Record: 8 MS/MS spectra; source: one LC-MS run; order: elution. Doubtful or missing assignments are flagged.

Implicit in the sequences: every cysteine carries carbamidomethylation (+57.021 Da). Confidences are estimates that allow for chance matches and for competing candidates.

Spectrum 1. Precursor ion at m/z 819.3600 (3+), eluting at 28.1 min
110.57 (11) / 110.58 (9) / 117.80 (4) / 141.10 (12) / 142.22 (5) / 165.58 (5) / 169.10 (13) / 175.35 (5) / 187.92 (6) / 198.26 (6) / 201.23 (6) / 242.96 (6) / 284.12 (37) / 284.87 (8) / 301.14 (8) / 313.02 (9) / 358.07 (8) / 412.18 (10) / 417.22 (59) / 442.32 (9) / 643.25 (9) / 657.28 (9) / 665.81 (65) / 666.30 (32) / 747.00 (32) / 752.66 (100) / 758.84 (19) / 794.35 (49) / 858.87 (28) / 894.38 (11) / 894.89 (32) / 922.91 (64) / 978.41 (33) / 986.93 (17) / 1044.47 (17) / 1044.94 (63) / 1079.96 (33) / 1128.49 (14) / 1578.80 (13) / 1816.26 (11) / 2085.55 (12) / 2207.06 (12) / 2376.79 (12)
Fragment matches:
417.22: y3 +NQR
665.81: y11^2
758.84: y13^2 +AD
794.35: y14^2 +A
858.87: y15^2 +E
894.38: y16^2 +A
922.91: y17^2 +G
986.93: y18^2 +Q
1079.96: y20^2 +AD
1128.49: y21^2 +P
752.66: y21^3
657.28: y6-NH3
978.41: y18-NH3^2
141.10: int. AP-CO
169.10: int. AP
284.12: int. PAD
412.18: int. PADQ
894.89: y16^2+i
Proposed peptide: AGAPADQGAEAADNQREEAADNQR picked at isotope +1
Confidence: 90%
Competing matches: nothing close

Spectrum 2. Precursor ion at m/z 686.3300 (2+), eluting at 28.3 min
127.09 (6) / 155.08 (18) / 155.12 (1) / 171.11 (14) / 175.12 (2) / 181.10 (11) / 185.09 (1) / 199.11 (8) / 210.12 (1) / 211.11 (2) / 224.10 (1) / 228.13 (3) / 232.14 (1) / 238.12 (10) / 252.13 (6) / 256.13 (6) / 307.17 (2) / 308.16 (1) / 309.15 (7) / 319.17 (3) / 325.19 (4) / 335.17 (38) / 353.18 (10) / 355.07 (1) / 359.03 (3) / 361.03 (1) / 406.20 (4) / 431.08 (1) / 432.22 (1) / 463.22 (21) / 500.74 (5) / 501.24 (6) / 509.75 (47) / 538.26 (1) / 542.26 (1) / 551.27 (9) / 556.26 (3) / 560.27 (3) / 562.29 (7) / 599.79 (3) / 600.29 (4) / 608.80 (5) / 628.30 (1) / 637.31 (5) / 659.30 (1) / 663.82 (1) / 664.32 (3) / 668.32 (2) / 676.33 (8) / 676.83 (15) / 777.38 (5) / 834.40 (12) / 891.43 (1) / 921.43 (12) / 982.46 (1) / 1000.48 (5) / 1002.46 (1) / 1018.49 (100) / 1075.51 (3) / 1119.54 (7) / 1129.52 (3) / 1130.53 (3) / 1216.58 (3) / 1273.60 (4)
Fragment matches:
175.12: y1 +R
232.14: y2 +G
319.17: y3 +S
406.20: y4 +S
463.22: y5 +G
562.29: y6 +V
676.33: y7 +N
777.38: y8 +T
834.40: y9 +G
921.43: y10 +S
1018.49: y11 +P
509.75: y11^2
560.27: y12^2 +T
1216.58: y13 +P
608.80: y13^2
1273.60: y14 +G
637.31: y14^2
155.08: b2 +PG
252.13: b3 +P
353.18: b4 +T
659.30: y7-NH3
1000.48: y11-H2O
500.74: y11-H2O^2
551.27: y12-H2O^2
599.79: y13-H2O^2
628.30: y14-H2O^2
335.17: b4-H2O
432.22: b5-H2O
127.09: a2
325.19: a4
676.83: prec-H2O^2
171.11: int. PT-CO
181.10: int. PT-H2O
185.09: int. PS
199.11: int. PT
238.12: int. GPT-H2O
256.13: int. GPT
501.24: y11-H2O^2+i
600.29: y13-H2O^2+i
Proposed peptide: PGPTPSGTNVGSSGR picked at isotope +1
Confidence: 90%
Competing matches: nothing close

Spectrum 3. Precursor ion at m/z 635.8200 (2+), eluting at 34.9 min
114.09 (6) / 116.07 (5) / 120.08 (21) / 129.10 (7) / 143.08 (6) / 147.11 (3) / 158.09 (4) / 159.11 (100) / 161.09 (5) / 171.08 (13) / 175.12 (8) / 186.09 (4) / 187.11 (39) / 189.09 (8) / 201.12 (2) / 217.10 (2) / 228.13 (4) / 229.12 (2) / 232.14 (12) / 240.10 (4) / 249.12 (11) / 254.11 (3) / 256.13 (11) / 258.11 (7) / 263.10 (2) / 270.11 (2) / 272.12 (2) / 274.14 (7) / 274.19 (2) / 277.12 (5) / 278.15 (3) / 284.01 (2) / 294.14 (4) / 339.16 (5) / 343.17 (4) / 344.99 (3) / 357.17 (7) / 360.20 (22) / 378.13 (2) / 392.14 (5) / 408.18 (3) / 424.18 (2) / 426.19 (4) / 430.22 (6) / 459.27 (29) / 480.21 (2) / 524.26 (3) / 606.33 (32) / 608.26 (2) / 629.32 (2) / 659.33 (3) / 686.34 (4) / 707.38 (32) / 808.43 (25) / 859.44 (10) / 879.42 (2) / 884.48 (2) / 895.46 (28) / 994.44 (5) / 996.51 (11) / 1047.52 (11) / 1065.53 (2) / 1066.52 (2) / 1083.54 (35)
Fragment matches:
175.12: y1 +R
232.14: y2 +G
360.20: y3 +Q
459.27: y4 +V
606.33: y5 +F
707.38: y6 +T
808.43: y7 +T
895.46: y8 +S
996.51: y9 +T
1083.54: y10 +S
187.11: b2 +SV
274.14: b3 +S
158.09: y1-NH3
343.17: y3-NH3
1065.53: y10-H2O
1066.52: y10-NH3
256.13: b3-H2O
357.17: b4-H2O
159.11: a2
161.09: int. ST-CO
171.08: int. ST-H2O
189.09: int. ST
228.13: int. VQ
249.12: int. TF
120.08: immonium F
Proposed peptide: SVSTSTTFVQGR picked at isotope +1
Confidence: 90%
Competing matches: nothing close

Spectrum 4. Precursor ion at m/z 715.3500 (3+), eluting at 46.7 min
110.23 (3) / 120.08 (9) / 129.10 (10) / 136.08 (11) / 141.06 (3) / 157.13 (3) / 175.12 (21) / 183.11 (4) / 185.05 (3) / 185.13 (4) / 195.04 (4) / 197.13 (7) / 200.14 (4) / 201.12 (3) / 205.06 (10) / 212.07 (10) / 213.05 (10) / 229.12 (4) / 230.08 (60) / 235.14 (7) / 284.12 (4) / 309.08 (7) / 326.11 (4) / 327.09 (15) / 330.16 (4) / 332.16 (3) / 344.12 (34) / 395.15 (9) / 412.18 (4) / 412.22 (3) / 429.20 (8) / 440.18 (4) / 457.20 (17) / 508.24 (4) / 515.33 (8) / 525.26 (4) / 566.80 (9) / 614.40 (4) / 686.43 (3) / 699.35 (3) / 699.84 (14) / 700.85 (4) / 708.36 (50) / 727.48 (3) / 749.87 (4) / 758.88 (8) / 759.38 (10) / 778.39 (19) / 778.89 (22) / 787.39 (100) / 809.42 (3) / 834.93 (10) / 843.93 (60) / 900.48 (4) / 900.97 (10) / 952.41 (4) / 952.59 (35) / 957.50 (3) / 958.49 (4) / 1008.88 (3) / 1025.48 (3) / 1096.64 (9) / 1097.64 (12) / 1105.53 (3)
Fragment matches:
175.12: y1 +R
686.43: y5
566.80: y9^2
708.36: y12^2 +PGE
758.88: y13^2 +T
787.39: y14^2 +G
843.93: y15^2 +L
900.48: y16^2 +L
957.50: y17^2 +N
230.08: b2 +DN
344.12: b3 +N
457.20: b4 +L
699.35: y12-H2O^2
699.84: y12-NH3^2
749.87: y13-H2O^2
778.39: y14-H2O^2
834.93: y15-H2O^2
212.07: b2-H2O
213.05: b2-NH3
326.11: b3-H2O
327.09: b3-NH3
440.18: b4-NH3
429.20: a4
284.12: int. PGE
778.89: y14-H2O^2+i
900.97: y16^2+i
Proposed peptide: DNNLLGTPGESTEEELLRR picked at isotope +1
Confidence: 90%
Competing matches: nothing close

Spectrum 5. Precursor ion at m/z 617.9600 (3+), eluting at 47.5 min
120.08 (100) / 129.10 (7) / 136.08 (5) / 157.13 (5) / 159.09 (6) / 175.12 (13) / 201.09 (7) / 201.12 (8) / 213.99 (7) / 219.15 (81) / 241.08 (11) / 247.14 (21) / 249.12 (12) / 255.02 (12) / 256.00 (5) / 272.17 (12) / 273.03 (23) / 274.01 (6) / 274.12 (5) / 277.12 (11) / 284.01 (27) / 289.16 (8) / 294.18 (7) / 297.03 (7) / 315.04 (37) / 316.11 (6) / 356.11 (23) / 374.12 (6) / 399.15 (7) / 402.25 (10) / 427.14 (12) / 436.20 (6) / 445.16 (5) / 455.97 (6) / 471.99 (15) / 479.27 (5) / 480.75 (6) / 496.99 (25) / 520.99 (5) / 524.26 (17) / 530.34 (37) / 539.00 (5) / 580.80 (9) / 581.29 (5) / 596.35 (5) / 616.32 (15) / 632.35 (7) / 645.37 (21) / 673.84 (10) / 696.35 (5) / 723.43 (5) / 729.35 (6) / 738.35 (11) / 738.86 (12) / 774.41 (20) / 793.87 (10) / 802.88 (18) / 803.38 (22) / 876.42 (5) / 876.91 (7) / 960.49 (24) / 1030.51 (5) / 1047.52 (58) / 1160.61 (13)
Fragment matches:
175.12: y1 +R
289.16: y2 +N
402.25: y3 +L
530.34: y4 +K
645.37: y5 +D
774.41: y6 +E
960.49: y7 +W
480.75: y7^2
1047.52: y8 +S
524.26: y8^2
1160.61: y9 +L
580.80: y9^2
616.32: y10^2 +A
673.84: y11^2 +D
738.35: y12^2 +E
802.88: y13^2 +E
876.42: y14^2 +F
247.14: b2 +VF
729.35: y12-H2O^2
793.87: y13-H2O^2
219.15: a2
201.12: int. LS
249.12: int. FE-CO
274.12: int. SW
277.12: int. FE
316.11: int. EDA
356.11: int. EED-H2O
374.12: int. EED
445.16: int. EEDA
120.08: immonium F
159.09: immonium W
738.86: y12^2+i
803.38: y13^2+i
876.91: y14^2+i
Proposed peptide: VFEEDALSWEDKLNR picked at isotope +1
Confidence: 90%
Competing matches: nothing close

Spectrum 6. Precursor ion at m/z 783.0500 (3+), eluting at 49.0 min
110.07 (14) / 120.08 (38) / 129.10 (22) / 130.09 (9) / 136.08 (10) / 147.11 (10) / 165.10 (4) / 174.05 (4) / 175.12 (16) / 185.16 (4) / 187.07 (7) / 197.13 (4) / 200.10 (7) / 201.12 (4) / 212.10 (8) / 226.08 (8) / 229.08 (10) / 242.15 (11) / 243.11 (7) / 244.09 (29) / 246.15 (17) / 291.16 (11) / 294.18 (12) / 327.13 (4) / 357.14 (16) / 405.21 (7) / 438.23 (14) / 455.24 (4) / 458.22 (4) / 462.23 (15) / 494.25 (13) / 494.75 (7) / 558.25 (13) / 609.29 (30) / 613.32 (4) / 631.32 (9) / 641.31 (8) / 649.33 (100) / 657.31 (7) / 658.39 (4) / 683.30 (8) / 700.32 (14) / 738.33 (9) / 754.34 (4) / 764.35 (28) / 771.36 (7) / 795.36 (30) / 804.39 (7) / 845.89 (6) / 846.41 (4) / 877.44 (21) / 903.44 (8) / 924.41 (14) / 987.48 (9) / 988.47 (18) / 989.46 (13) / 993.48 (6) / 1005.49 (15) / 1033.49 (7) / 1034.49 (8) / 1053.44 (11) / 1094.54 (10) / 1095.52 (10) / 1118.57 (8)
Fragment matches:
147.11: y1 +K
291.16: y3 +GS
438.23: y4 +F
649.33: y6 +PN
764.35: y7 +D
877.44: y8 +I
1005.49: y9 +Q
1118.57: y10 +L
243.11: b2 +NQ
700.32: b6
771.36: b7 +A
129.10: y1-H2O
130.09: y1-NH3
631.32: y6-H2O
987.48: y9-H2O
988.47: y9-NH3
494.25: y9-H2O^2
226.08: b2-NH3
683.30: b6-NH3
754.34: b7-NH3
212.10: int. PN
242.15: int. LQ
327.13: int. DPN
458.22: int. KDDV
120.08: immonium F
Proposed peptide: NQKDDVAQ(+0.98)TDLLQIDPNFGSK
Confidence: 70%
Competing matches: NQKDDVAQTDLLQIDPNFGSK picked at isotope +1, 25%
The 1 Da shift has two readings: isotope or deamidation.

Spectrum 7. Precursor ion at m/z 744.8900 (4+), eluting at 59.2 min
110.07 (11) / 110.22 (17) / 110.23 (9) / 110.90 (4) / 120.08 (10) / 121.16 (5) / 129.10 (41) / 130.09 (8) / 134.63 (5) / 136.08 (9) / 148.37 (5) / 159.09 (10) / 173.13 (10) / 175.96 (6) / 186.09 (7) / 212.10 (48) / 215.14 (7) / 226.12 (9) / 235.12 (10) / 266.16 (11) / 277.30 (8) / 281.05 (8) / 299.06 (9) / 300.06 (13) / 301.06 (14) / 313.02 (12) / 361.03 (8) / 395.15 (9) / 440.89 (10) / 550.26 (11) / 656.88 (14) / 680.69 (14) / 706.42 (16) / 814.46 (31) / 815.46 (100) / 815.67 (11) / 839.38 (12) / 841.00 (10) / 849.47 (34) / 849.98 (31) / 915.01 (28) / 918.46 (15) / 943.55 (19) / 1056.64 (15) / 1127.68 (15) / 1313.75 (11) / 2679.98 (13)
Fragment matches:
815.46: y7
943.55: y8 +K
1056.64: y9 +L
1127.68: y10 +A
656.88: y12^2 +NA
706.42: y13^2 +V
814.46: y15^2 +N(+0.98)T
849.98: y16^2 +A
918.46: b9-H2O
550.26: int. PHSLD
110.07: immonium H
Proposed peptide: VPHSLDLSSPNMAN(+0.98)TVNAALKPLETLSR
Confidence: 35%
Competing matches: VPHSLDLSSPN(+0.98)MANTVNAALKPLETLSR, 30%; VPHSLDLSSPNMANTVNAALKPLETLSR picked at isotope +1, 20%

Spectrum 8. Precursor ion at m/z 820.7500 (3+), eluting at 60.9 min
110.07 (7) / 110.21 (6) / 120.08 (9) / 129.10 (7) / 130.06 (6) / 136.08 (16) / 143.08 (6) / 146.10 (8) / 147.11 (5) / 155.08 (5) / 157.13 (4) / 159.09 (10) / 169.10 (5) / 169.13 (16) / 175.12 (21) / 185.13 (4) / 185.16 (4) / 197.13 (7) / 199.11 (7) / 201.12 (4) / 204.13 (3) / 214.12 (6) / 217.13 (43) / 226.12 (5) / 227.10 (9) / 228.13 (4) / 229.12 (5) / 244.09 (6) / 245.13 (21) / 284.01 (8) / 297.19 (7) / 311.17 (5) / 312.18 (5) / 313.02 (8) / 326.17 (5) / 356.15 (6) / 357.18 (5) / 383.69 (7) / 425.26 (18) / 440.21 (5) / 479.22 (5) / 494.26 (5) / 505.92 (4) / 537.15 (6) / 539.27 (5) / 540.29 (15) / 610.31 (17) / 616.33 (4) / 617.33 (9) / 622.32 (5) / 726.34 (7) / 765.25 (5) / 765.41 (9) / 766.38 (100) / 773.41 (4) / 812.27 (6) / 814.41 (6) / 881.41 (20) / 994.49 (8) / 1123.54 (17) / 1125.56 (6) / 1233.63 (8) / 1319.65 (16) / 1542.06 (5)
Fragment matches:
175.12: y1 +R
312.18: y2 +H
425.26: y3 +I
540.29: y4 +D
766.38: y6 +PE
383.69: y6^2
881.41: y7 +D
994.49: y8 +I
1123.54: y9 +E
1319.65: y11 +PV
814.41: b7
726.34: b6-NH3
157.13: int. LA-CO
169.13: int. PV-CO
185.13: int. LA
197.13: int. PV
199.11: int. PE-CO
201.12: int. SI
227.10: int. PE
229.12: int. ID
244.09: int. DQ
326.17: int. IN(+0.98)P
357.18: int. IDQ
110.07: immonium H
159.09: immonium W
Proposed peptide: WSIDQLAVIN(+0.98)PVEIDPEDIHR
Confidence: 55%
Competing matches: WSIDQLAVINPVEIDPEDIHR picked at isotope +1, 40%
The 1 Da shift has two readings: isotope or deamidation.

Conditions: The origin of the sample is Homo sapiens. Cleaved with trypsin. The spectra were recorded with HCD fragmentation.